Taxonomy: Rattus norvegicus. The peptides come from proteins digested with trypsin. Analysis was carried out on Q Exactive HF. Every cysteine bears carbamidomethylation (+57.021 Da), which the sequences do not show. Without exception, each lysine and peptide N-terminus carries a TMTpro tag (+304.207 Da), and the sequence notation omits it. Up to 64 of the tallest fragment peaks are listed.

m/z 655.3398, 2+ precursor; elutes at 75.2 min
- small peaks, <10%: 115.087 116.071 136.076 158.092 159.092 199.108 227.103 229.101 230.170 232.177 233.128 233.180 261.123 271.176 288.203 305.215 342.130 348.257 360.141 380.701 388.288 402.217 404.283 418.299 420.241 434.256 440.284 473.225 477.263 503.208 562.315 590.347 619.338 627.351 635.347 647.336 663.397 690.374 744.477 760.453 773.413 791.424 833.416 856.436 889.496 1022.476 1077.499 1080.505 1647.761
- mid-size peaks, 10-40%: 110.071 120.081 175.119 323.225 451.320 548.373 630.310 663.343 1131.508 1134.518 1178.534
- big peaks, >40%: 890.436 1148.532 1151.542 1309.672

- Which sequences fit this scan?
  DGWPMMLR, probability 0.99

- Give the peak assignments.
  y(1)-NH3 = 158.092, immonium W = 159.092, y(1) = 175.119, y(2)-NH3 = 271.176, y(2) = 288.203, intact tag = 305.215, int. PMM = 360.141, y(3)-NH3 = 402.217, b(1) = 420.241, int. PMML = 473.225, b(2) = 477.263, y(5)-NH3 = 630.310, a(3) = 635.347, y(5) = 647.336, b(3) = 663.343, y(6) = 833.416, y(7) = 890.436, b(6) = 1022.476, precursor = 1309.672

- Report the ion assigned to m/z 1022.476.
  m/z 1022.476 is b(6): the first 6 residues (DGWPMM), charge 1+.

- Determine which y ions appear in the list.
  y1, y2, y5, y6 and y7.